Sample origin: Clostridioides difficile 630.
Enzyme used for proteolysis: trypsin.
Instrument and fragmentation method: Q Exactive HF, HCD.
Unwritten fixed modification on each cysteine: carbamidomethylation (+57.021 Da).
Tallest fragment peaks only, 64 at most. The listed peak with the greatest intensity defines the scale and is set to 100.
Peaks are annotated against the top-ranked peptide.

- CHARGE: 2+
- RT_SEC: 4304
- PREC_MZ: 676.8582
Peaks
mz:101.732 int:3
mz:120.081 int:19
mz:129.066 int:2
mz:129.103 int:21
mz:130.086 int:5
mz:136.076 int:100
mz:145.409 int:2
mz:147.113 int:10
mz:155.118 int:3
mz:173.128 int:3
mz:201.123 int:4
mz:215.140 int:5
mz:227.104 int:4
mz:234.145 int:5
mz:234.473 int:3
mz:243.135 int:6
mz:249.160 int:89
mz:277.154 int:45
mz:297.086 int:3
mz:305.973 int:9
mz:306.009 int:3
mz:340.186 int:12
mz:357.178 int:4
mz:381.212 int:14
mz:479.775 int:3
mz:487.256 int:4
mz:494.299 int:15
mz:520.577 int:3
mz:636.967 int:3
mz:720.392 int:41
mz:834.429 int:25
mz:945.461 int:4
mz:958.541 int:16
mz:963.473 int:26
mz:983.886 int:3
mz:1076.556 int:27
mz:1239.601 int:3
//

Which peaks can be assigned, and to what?
147.113 -> y1 +K | 234.145 -> y2 +S | 381.212 -> y3 +F | 494.299 -> y4 +L | 720.392 -> y6 +PE | 834.429 -> y7 +N | 963.473 -> y8 +E | 1076.556 -> y9 +I | 277.154 -> b2 +LY | 129.103 -> y1-H2O | 130.086 -> y1-NH3 | 945.461 -> y8-H2O | 249.160 -> a2 | 215.140 -> int(IE-CO) | 227.104 -> int(PE) | 243.135 -> int(IE) | 340.186 -> int(PEL) | 357.178 -> int(IEN) | 487.256 -> int(PELF) | 120.081 -> F immonium | 136.076 -> Y immonium

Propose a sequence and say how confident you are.
LYIENPELFSK
Chance of being right: 0.99